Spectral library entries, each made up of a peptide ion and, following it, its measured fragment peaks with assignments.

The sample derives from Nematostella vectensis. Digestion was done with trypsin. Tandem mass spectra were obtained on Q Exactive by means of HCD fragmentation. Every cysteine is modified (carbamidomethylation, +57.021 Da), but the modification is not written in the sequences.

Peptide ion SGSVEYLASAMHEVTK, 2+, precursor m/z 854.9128
120.081   17%
129.102   55% y1-H2O
130.086   18% y1-NH3
136.076   34% imm Y
141.103   5%
145.061   7% b2
147.113   24% y1
159.091   5%
169.060   5%
169.097   5%
175.119   5%
185.129   6% internal LA
186.088   22%
211.144   4%
214.082   29% b3-H2O
229.093   17%
229.118   12% internal VE
232.092   31% b3
234.145   11%
242.186   10%
243.108   11%
244.093   17%
248.160   26% y2
251.103   6%
257.124   12%
284.087   15%
285.155   19%
286.114   46%
294.180   5%
296.135   4%
301.113   20%
303.166   4% a4
313.150   40% b4-H2O
314.146   13%
327.094   6%
329.181   15%
331.162   12% b4
343.161   6%
344.121   38%
347.227   5% y3
354.177   5%
392.180   5% internal VEY
394.172   6%
397.209   7%
399.198   35%
412.182   5%
414.199   6%
424.179   5%
427.230   6%
428.248   5%
430.193   6%
442.195   27% b5-H2O
456.315   6%
460.206   22% b5
467.263   5%
476.270   10% y4
488.175   5%
507.257   5%
525.267   20%
534.265   17%
543.268   10%
578.244   5%
587.246   5%
597.291   5%
605.259   11% b6-H2O
613.329   26% y5
623.271   13% b6
627.257   11%
639.379   11%
665.310   12%
680.832   4% y12-H2O++
689.839   6% y12++
690.334   13%
713.922   6%
718.335   5% b7-H2O
719.363   17%
726.331   12%
739.375   5% y13++
744.370   22% y6
761.944   73%
762.447   100%
811.492   13%
815.413   20% y7
816.403   6%
827.376   5%
837.458   5%
845.900   6% parent-H2O++
902.439   62% y8
922.437   20%
955.469   4% y9-H2O
973.474   100% y9
1002.469   5%
1085.508   13%
1086.552   74% y10
1200.525   13%
1201.535   17%
1249.628   51% y11
1362.589   4% b13
1378.660   32% y12
1479.627   4%
How sure: near certain